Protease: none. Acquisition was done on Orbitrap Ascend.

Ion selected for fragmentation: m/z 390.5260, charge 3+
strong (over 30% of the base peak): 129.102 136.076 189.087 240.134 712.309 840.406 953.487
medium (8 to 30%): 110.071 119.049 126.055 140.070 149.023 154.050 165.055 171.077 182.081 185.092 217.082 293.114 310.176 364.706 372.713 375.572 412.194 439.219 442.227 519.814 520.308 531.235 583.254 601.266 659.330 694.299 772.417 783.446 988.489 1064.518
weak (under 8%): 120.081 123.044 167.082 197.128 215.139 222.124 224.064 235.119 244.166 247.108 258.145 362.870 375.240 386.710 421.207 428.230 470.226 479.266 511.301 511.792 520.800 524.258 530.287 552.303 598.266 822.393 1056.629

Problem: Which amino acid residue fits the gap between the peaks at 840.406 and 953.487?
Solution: Measured gap 113.081 versus residue mass 113.084: a match to leucine or isoleucine (L/I).

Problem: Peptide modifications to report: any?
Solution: The answer is no.

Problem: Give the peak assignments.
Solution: y_1 +Y 182.08; y_4 +RME 598.27; y_5 +N 712.31; y_6 +K 840.41; y_7 +L 953.49; b_2 +SE 217.08; b_6 2+ 364.71; b_8 +ME 988.49; y_2-H2O 293.11; y_5-H2O 694.30; y_6-H2O 822.39; y_6-NH3 2+ 412.19; y_8-H2O 1064.52; a_2 189.09; internal-KNRM 530.29; internal-NRME 531.24; imm Y 136.08

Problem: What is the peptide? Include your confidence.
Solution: SELKNRMEY (high, 99%)

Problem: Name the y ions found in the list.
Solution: y1, y4, y5, y6 and y7.

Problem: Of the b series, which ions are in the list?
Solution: b2, b6 and b8.